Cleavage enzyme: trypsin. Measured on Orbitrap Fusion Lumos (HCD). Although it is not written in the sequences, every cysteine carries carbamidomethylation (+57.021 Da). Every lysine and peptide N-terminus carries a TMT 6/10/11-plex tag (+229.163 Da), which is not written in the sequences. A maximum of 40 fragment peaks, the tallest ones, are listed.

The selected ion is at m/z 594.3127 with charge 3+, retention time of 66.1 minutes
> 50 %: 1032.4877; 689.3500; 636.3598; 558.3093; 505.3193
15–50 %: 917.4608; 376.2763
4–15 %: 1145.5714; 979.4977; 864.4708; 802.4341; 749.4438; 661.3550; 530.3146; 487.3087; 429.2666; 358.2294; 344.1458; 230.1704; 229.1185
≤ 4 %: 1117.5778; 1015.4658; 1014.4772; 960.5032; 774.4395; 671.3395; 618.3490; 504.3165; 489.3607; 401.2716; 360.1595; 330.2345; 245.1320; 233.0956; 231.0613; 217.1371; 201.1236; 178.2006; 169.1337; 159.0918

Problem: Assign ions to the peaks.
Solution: 376.2763 y1 +K, 505.3193 y2 +E, 636.3598 y3 +M, 749.4438 y4 +L, 864.4708 y5 +D, 979.4977 y6 +D, 358.2294 b1 +Q, 429.2666 b2 +A, 558.3093 b3 +E, 689.3500 b4 +M, 802.4341 b5 +L, 917.4608 b6 +D, 1032.4877 b7 +D, 1145.5714 b8 +L, 487.3087 y2-18, 618.3490 y3-18, 671.3395 b4-18, 1014.4772 b7-18, 1015.4658 b7-17, 330.2345 a1, 401.2716 a2, 530.3146 a3, 661.3550 a4, 774.4395 a5, 1117.5778 a8, 201.1236 internal-LD-28, 217.1371 internal-ML-28, 229.1185 internal-LD, 231.0613 internal-DD, 245.1320 internal-ML, 344.1458 internal-LDD, 360.1595 internal-MLD, 230.1704 cleaved tag

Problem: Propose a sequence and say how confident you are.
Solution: {"QAEMLDDLMEK": "99%"}